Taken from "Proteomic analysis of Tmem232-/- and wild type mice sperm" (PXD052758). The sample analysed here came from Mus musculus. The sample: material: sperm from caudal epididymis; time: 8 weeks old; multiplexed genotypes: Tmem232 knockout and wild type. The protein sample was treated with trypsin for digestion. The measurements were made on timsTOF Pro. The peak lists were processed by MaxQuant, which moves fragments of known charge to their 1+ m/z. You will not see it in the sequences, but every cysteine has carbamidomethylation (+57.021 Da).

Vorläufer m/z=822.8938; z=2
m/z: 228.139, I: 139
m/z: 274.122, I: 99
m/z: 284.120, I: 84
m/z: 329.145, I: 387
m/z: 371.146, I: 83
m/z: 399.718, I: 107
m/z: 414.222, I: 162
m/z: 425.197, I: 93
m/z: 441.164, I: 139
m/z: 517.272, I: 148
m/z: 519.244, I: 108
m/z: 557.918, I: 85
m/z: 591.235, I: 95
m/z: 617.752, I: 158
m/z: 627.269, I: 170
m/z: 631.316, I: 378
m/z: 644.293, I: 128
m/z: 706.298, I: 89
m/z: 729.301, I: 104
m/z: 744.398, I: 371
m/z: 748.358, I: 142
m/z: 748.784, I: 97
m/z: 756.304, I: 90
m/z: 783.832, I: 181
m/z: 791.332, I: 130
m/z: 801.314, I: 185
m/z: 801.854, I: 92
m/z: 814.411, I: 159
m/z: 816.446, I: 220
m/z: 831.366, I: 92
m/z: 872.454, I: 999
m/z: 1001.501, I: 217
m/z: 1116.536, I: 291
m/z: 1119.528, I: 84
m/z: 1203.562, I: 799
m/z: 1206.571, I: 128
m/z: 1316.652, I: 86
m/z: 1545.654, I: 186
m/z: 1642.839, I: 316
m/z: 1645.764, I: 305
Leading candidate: VDNLSDEGALNINDR
Confidence in the match: 99%
Alternatives: none
Modifications: none
Calculated mass: 1643.7751 Da
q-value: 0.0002
Protein match: Protein transport protein Sec24A (Sec24a, Q3U2P1)
Position in protein: 946-960
Species: Mus musculus
Assigned peaks: 329.15 -> b3, 425.20 -> b4-NH3, 517.27 -> y4, 627.27 -> b6-NH3, 631.32 -> y5, 644.29 -> b6, 744.40 -> y6, 756.30 -> b7-NH3, 872.45 -> y8, 1001.50 -> y9, 1116.54 -> y10, 1203.56 -> y11, 1316.65 -> y12